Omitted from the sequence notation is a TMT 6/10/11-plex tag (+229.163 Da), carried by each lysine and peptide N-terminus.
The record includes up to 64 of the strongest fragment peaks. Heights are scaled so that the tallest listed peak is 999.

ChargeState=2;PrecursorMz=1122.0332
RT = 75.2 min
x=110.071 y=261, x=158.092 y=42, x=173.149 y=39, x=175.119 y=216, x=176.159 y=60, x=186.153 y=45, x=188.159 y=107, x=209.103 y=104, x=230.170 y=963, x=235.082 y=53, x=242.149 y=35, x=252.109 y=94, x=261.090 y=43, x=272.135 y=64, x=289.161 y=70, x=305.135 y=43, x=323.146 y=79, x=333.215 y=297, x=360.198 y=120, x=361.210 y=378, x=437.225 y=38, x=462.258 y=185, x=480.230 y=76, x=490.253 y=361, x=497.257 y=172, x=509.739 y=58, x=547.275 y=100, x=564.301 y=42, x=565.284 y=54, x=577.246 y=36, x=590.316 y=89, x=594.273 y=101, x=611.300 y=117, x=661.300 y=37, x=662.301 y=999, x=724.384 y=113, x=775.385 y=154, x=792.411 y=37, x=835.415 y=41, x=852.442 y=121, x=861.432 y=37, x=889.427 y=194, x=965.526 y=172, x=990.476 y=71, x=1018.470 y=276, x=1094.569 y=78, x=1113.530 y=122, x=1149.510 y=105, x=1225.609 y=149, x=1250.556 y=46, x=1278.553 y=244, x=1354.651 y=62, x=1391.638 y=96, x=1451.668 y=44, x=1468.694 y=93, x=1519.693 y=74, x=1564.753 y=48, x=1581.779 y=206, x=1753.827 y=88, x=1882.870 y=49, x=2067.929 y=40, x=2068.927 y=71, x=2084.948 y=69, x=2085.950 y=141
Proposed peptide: MEGDLNEMEIQLNHANR [0.99]
Modified residues: only the fixed ones
Monoisotopic mass: 2242.0673 Da
Share of listed intensity explained: 88%
Backbone bonds with an ion: 16 of 16
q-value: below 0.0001
Residues the ladder does not order: none
Annotation:
mz,ion
175.119,y1+
289.161,y2+
360.198,y3+
497.257,y4+
611.300,y5+
724.384,y6+
852.442,y7+
965.526,y8+
1094.569,y9+
1225.609,y10+
1354.651,y11+
1468.694,y12+
1581.779,y13+
1753.827,y15+
1882.870,y16+
361.210,b1+
490.253,b2+
547.275,b3+
662.301,b4+
775.385,b5+
889.427,b6+
1018.470,b7+
1149.510,b8+
1278.553,b9+
1391.638,b10+
1519.693,b11+
158.092,y1-NH3+
272.135,y2-NH3+
480.230,y4-NH3+
594.273,y5-NH3+
835.415,y7-NH3+
1451.668,y12-NH3+
1564.753,y13-NH3+
333.215,a1+
462.258,a2+
861.432,a6+
990.476,a7+
1250.556,a9+
1113.530,p-NH3++
209.103,internal-HA
242.149,internal-IQ
252.109,internal-NH
261.090,internal-EM
323.146,internal-NHA
110.071,imm(H)
230.170,cleaved tag

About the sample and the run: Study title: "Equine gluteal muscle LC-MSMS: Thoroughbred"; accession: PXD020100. Sample: Equus caballus. Snap-frozen gluteus medius lysed in RIPA with protease inhibitors, FASP trypsin digestion, TMT11 labelling, fractionation, 125 min PepMap RSLC nanoLC, Q Exactive HF-X, top-20 HCD (120k MS1, 45k MS2). Conditions of this sample: strain: Thoroughbred; material: gluteus medius muscle; mixed groups: 5 RER-susceptible and 5 control horses in one TMT11 multiplex. enzyme=trypsin.